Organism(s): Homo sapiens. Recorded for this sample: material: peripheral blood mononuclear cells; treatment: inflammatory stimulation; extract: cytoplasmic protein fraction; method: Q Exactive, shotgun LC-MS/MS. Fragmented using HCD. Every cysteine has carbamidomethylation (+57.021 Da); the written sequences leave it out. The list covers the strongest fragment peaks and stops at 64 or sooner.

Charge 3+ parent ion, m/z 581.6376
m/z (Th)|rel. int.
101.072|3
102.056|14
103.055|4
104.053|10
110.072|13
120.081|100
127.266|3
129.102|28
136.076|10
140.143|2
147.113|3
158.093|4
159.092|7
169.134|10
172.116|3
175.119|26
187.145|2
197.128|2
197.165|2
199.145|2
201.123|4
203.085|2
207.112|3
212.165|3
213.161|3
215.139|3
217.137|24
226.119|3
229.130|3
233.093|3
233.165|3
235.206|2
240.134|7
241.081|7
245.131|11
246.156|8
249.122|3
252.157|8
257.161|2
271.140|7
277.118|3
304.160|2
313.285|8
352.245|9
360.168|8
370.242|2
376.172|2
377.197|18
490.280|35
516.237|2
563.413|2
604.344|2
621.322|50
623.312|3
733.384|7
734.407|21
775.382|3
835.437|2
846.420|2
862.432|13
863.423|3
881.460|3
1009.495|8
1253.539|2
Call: KQLSFEEFIMLMAR, confident, 99%
Molecular formula: C79H127N19O21S2
Theoretical neutral mass: 1741.8895 Da
Intensity explained: 69%
Backbone bonds with an ion: 11 of 13
Residues whose order the peaks leave open: K1-Q2, S4-F5
Annotation:
imm. Q	101.072
imm. E	102.056
imm. M	104.053
b2-H2O^2+	120.081
y1-NH3	158.093
y1	175.119
internal-LS	201.123
internal-MA	203.085
internal-IM-CO	217.137
y2-NH3	229.130
b2-NH3	240.134
internal-IM	245.131
y2	246.156
internal-FE-CO	249.122
b2	257.161
internal-FE	277.118
y3-NH3	360.168
b3	370.242
internal-MLM	376.172
y3	377.197
y4	490.280
b5	604.344
y5	621.322
b6	733.384
y6	734.407
b7	862.432
b8	1009.495